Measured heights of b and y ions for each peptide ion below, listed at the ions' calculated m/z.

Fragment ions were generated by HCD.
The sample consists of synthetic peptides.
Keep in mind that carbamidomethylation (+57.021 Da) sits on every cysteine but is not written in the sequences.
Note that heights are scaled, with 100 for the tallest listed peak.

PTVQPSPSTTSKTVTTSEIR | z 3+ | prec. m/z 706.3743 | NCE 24
199.108 = 1% <b2>
426.235 = 3% <b4>
706.373 = 100% <y6>
846.444 = 13% <y16^2>
906.489 = 1% <y8>
910.473 = 2% <y17^2>
960.008 = 3% <y18^2>

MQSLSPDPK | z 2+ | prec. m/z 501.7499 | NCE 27
147.113 = 4% <y1>
244.166 = 100% <y2>
260.106 = 51% <b2>
347.138 = 13% <b3>
436.230 = 5% <y8^2>
456.245 = 13% <y4>
460.222 = 3% <b4>
543.277 = 16% <y5>
547.254 = 6% <b5>
656.361 = 10% <y6>
743.393 = 83% <y7>
759.334 = 6% <b7>
871.452 = 8% <y8>

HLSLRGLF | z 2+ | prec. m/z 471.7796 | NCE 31
166.086 = 5% <y1>
251.150 = 39% <b2>
304.187 = 2% <b5^2>
332.698 = 2% <b6^2>
338.182 = 1% <b3>
389.240 = 6% <b7^2>
492.293 = 3% <y4>
605.377 = 6% <y5>
692.409 = 100% <y6>
777.473 = 1% <b7>
805.493 = 71% <y7>

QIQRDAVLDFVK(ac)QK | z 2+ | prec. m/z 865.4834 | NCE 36
147.113 = 7% <y1>
242.150 = 3% <b2>
275.171 = 12% <y2>
445.277 = 33% <y3>
520.280 = 12% <b9^2>
526.310 = 2% <b4>
544.345 = 7% <y4>
641.337 = 9% <b5>
691.414 = 10% <y5>
712.374 = 9% <b6>
806.441 = 2% <y6>
811.442 = 12% <b7>
919.525 = 2% <y7>
924.526 = 9% <b8>
1039.553 = 100% <b9>
1186.621 = 26% <b10>
1285.690 = 24% <b11>
1455.795 = 13% <b12>